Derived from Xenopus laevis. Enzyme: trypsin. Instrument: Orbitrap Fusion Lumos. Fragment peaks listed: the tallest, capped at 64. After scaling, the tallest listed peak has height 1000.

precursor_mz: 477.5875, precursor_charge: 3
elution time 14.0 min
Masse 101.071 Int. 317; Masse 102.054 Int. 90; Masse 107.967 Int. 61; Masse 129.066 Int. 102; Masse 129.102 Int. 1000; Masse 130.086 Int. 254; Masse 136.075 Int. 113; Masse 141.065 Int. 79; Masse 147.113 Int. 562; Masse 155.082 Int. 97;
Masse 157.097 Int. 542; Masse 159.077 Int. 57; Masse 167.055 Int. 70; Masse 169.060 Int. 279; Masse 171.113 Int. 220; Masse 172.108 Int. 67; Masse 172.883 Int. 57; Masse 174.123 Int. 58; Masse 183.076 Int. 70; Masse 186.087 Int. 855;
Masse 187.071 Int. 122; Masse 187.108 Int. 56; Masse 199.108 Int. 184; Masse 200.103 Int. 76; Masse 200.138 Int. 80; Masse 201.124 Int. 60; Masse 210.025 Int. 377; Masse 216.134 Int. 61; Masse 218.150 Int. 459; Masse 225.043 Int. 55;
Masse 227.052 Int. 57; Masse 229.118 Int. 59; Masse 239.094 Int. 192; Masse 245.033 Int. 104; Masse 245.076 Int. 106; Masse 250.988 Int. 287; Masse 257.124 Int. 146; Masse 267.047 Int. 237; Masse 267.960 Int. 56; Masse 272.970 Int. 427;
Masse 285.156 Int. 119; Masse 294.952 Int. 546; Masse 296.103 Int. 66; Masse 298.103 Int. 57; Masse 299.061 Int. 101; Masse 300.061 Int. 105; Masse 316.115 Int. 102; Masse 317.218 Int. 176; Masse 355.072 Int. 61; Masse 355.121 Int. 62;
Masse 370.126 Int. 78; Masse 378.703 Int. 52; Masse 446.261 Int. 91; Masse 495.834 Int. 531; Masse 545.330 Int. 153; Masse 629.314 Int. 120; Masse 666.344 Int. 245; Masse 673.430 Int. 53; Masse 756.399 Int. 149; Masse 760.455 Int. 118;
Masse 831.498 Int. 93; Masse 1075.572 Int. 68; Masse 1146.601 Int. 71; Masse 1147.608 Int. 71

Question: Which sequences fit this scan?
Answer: VGQADEASKVEVAK
Estimated confidence: high
Not ruled out: none found

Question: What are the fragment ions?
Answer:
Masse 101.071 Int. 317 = imm Q; Masse 102.054 Int. 90 = imm E; Masse 107.967 Int. 61 = ?; Masse 129.066 Int. 102 = ?; Masse 129.102 Int. 1000 = a2; Masse 130.086 Int. 254 = y1-NH3; Masse 136.075 Int. 113 = ?; Masse 141.065 Int. 79 = ?; Masse 147.113 Int. 562 = y1; Masse 155.082 Int. 97 = ?;
Masse 157.097 Int. 542 = b2; Masse 159.077 Int. 57 = ?; Masse 167.055 Int. 70 = ?; Masse 169.060 Int. 279 = ?; Masse 171.113 Int. 220 = ?; Masse 172.108 Int. 67 = ?; Masse 172.883 Int. 57 = ?; Masse 174.123 Int. 58 = ?; Masse 183.076 Int. 70 = ?; Masse 186.087 Int. 855 = ?;
Masse 187.071 Int. 122 = ?; Masse 187.108 Int. 56 = ?; Masse 199.108 Int. 184 = ?; Masse 200.103 Int. 76 = ?; Masse 200.138 Int. 80 = y2-H2O; Masse 201.124 Int. 60 = y2-NH3; Masse 210.025 Int. 377 = ?; Masse 216.134 Int. 61 = ?; Masse 218.150 Int. 459 = y2; Masse 225.043 Int. 55 = ?;
Masse 227.052 Int. 57 = ?; Masse 229.118 Int. 59 = ?; Masse 239.094 Int. 192 = ?; Masse 245.033 Int. 104 = ?; Masse 245.076 Int. 106 = ?; Masse 250.988 Int. 287 = ?; Masse 257.124 Int. 146 = internal-GQA; Masse 267.047 Int. 237 = ?; Masse 267.960 Int. 56 = ?; Masse 272.970 Int. 427 = ?;
Masse 285.156 Int. 119 = b3; Masse 294.952 Int. 546 = ?; Masse 296.103 Int. 66 = ?; Masse 298.103 Int. 57 = internal-ADE-H2O; Masse 299.061 Int. 101 = ?; Masse 300.061 Int. 105 = ?; Masse 316.115 Int. 102 = internal-ADE; Masse 317.218 Int. 176 = y3; Masse 355.072 Int. 61 = ?; Masse 355.121 Int. 62 = ?;
Masse 370.126 Int. 78 = ?; Masse 378.703 Int. 52 = ?; Masse 446.261 Int. 91 = y4; Masse 495.834 Int. 531 = ?; Masse 545.330 Int. 153 = y5; Masse 629.314 Int. 120 = y12-NH3(2+); Masse 666.344 Int. 245 = y13(2+); Masse 673.430 Int. 53 = y6; Masse 756.399 Int. 149 = ?; Masse 760.455 Int. 118 = y7;
Masse 831.498 Int. 93 = y8; Masse 1075.572 Int. 68 = y10; Masse 1146.601 Int. 71 = y11; Masse 1147.608 Int. 71 = y11 M+1

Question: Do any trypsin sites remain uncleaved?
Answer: 1, namely after K9.

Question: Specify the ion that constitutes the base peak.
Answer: m/z 129.102, ion a2, the first 2 residues (VG), charge 1+, minus CO.

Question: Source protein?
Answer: Nuclear pore complex protein Nup214 (nup214.L, Q9PVZ2), residues 1348 to 1361; the same sequence is also encoded elsewhere (other genes: 1).

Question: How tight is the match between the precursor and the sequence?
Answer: Calculated m/z 477.5877 implies an error of -0.4 ppm.